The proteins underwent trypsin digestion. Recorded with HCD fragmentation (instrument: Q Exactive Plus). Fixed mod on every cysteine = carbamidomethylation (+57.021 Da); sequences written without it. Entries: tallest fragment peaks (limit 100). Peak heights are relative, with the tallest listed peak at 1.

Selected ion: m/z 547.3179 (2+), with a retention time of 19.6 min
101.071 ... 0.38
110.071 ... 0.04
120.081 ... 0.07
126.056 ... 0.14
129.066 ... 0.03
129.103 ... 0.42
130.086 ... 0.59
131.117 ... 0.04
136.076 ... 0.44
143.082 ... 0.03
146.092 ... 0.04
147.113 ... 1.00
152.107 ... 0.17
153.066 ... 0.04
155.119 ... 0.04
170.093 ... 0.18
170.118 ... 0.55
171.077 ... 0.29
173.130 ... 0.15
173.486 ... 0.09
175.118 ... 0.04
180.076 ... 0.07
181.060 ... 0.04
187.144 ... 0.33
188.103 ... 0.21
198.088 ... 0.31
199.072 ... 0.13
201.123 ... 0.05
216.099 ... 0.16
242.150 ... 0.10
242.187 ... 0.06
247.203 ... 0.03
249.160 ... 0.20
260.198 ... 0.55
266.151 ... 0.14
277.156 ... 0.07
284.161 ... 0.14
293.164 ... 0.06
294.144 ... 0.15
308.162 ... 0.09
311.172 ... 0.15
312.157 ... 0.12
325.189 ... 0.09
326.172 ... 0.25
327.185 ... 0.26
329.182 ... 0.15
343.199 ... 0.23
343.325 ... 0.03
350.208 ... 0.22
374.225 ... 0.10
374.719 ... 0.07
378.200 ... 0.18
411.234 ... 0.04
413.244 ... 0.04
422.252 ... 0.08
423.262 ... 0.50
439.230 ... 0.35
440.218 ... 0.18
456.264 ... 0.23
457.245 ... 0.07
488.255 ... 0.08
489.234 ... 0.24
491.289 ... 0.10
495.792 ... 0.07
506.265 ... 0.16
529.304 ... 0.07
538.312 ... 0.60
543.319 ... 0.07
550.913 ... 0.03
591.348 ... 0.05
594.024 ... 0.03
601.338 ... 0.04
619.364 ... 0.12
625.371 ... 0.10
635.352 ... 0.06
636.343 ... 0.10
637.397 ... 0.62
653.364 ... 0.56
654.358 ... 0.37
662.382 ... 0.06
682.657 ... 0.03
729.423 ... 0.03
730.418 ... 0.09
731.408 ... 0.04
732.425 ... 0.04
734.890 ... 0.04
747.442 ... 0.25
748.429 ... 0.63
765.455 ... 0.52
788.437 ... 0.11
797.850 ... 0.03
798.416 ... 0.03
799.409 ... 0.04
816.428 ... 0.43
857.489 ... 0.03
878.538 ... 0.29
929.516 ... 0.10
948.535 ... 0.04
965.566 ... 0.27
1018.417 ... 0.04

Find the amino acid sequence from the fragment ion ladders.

The neutral mass of the precursor (m/z 547.3179, 2+) is 1092.621 Da.

Reading the y ions from the C-terminus, with water plus a proton (19.018) as the start:
y1 147.113: +128.095 = K
y2 260.198: +113.085 = L/I
y3 423.262: +163.064 = Y
y(n) 637.397: +214.135 = a mass that would fit L/I + T
y(n) 765.455: +128.058 = Q
y(n) 878.538: +113.083 = L/I
y(n) 965.566: +87.028 = S
From the end of the y ladder to the whole peptide (MH+): 128.06 = Q

Here is the b series, read from the N-terminus and starting from a proton (1.007):
b2 216.099: +215.092 = a mass that would fit N + T, or Q + S
b3 329.182: +113.083 = L/I
b4 457.245: +128.063 = Q

From these steps alone: QSLQ<gap 214.135>YLK. Leu and Ile weigh the same, so both are written L.

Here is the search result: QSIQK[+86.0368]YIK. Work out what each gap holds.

214.135 Da is K[+86.0368], whose residues add up to 214.132.
Calculated mass 1092.618 Da; observed 1092.621 Da.

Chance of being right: 0.90
Identified fragments: {"y1": 147.113, "y5-NH3": 748.429, "y4": 637.397, "precursor-H2O++": 538.312, "y1-NH3": 130.086, "b5-H2O": 653.364, "y2": 260.198, "y5": 765.455, "y3": 423.262, "immonium Y": 136.076, "b6-H2O": 816.428, "y1-H2O": 129.103, "a1": 101.071, "b5-NH3": 654.358, "b4-H2O": 439.230, "b2-H2O": 198.088, "y6": 878.538, "y7": 965.566, "b5-H2O++": 327.185, "int. QK[+86.0368]": 343.199, "a2": 188.103, "int. YI-CO": 249.160, "b4-NH3": 440.218, "b2": 216.099, "int. QK[+86.0368]Y": 506.265, "int. SI-CO": 173.130, "b3": 329.182, "b3-H2O": 311.172, "b2-NH3": 199.072, "b3-NH3": 312.157, "int. K[+86.0368]YI": 491.289, "b7-H2O": 929.516, "int. IQ": 242.150, "y5-NH3++": 374.719, "int. SIQK[+86.0368]": 543.319, "int. YI": 277.156, "b4": 457.245, "y2-H2O": 242.187, "int. SI": 201.123, "y7-NH3": 948.535}